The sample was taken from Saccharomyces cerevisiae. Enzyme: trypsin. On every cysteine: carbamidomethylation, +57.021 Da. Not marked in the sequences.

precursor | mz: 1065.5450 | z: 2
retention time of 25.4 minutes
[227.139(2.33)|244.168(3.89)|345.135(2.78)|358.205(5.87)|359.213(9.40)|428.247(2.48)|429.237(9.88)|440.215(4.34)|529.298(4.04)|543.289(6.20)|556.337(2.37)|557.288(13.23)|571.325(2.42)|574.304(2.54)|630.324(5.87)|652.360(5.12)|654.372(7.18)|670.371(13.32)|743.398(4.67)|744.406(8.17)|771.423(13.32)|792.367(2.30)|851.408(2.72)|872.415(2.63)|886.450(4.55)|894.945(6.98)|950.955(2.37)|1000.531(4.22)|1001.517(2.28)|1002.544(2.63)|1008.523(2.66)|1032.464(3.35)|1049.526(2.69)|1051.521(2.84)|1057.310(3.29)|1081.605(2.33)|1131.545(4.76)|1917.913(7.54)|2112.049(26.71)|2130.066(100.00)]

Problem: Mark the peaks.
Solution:
mz,ion
244.168,y2
358.205,y3
429.237,y4
543.289,y5
630.324,y6
743.398,y7
1032.464,y9
1131.545,y10
894.945,y16++
1917.913,y17
557.288,b5
670.371,b6
771.423,b7
886.450,b8
227.139,y2-NH3
950.955,y17-NH3++
652.360,b6-H2O
1081.605,b10-NH3
529.298,a5
2130.066,precursor
345.135,internal ENT

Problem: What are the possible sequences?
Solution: VLENTLTDIVCELSNANPK
Conf.: 0.99

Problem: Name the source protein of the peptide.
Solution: SAGA complex/NuA4 acetyltransferase complex subunit TRA1 (TRA1, P38811), residues 1284 to 1302.

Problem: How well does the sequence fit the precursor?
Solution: m/z (calc) = 1065.5410; error = +3.8 ppm.